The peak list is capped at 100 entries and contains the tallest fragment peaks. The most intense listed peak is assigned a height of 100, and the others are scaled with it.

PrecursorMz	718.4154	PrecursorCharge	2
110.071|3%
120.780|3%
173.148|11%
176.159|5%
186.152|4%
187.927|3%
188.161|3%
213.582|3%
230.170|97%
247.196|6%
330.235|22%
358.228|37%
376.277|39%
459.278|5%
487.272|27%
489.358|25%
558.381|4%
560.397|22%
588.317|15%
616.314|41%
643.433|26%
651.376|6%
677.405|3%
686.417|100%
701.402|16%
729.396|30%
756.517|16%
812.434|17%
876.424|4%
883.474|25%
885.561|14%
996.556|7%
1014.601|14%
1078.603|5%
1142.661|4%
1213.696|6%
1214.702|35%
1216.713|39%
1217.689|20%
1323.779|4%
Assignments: 376.277: y1, 489.358: y2, 560.397: y3, 1078.603: y7, 358.228: b1, 487.272: b2, 616.314: b3, 729.396: b4, 876.424: b5, 643.433: y4-CH4SO, 756.517: y5-CH4SO, 885.561: y6-CH4SO, 1014.601: y7-CH4SO, 812.434: b5-CH4SO, 883.474: b6-CH4SO, 996.556: b7-CH4SO, 330.235: a1, 459.278: a2, 588.317: a3, 701.402: a4, 686.417: precursor-CH4SO²⁺, 230.170: cleaved tag
Proposed peptide: [+229.1629]-QEELM[+15.9949]ALK[+229.1629]
Assignment confidence: 0.99
Formula: C57[13C]8H112N12[15N]2O19S
Matched intensity: 79%
Cleavages seen: 7 of 7
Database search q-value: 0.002
Protein: Keratin, type I cytoskeletal 9 (KRT9, P35527)
Location: 282-289
Measured neutral mass: 1434.816 Da
Residues whose order the peaks leave open: none

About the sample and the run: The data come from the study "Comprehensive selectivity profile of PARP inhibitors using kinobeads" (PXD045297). Taxon: Homo sapiens. Peptides were produced with trypsin as the protease.